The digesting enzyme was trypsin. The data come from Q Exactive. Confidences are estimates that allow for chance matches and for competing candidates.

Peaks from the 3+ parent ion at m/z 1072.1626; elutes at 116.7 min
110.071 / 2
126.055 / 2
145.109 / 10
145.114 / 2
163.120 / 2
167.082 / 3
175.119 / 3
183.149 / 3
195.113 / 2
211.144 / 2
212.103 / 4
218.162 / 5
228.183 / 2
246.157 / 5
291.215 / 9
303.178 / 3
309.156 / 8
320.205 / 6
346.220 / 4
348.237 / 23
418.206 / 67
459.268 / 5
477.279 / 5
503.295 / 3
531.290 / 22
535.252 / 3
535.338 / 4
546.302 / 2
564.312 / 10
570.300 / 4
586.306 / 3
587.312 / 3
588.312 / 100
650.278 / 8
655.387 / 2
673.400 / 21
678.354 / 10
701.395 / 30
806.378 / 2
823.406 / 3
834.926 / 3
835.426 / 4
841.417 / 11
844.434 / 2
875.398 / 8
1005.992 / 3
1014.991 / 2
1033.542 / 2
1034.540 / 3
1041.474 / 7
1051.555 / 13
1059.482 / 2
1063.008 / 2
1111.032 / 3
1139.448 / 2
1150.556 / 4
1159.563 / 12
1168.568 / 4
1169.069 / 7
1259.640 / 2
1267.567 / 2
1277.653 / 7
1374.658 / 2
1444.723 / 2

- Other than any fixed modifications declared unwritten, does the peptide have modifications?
  Yep: an iTRAQ 4-plex tag on the N-terminus, phosphorylation on S14, phosphorylation on S16 and an iTRAQ 4-plex tag on K26.

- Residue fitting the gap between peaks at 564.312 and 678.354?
  Subtraction gives 114.042, which matches the residue mass of asparagine (N) (114.043).

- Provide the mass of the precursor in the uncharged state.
  Take the m/z, subtract 1.00728, multiply what remains by 3, and you get 3213.466 Da.

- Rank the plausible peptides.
  - (itraq4)-TGDLGIPPNPEDRS(ph)PS(ph)PEPIYNSEGK(itraq4): 0.99

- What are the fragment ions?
  588.312	b5
418.206	b3
701.395	b6
348.237	y2
531.290	b4
673.400	a6
1051.555	y8
841.417	y6
678.354	y5
145.109	cleaved tag
564.312	y4
291.215	y1
650.278	internal PPNPED
309.156	internal PPN
1277.653	y10
459.268	y3-H2O
246.157	b1
218.162	a1
477.279	y3
212.103	internal PN
570.300	b5-H2O
535.252	internal PPNPE
183.149	internal IP-CO
823.406	y6-H2O
303.178	b2
503.295	a4
546.302	y4-H2O
195.113	internal PP
211.144	internal IP
1259.640	y10-H2O
1033.542	y8-H2O

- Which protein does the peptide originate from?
  Splicing factor 1 (Sf1, Q64213), residues 67 to 92.

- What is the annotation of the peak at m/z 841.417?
  m/z 841.417 is due to y6, that is, the last 6 residues (YNSEGK), charge 1+.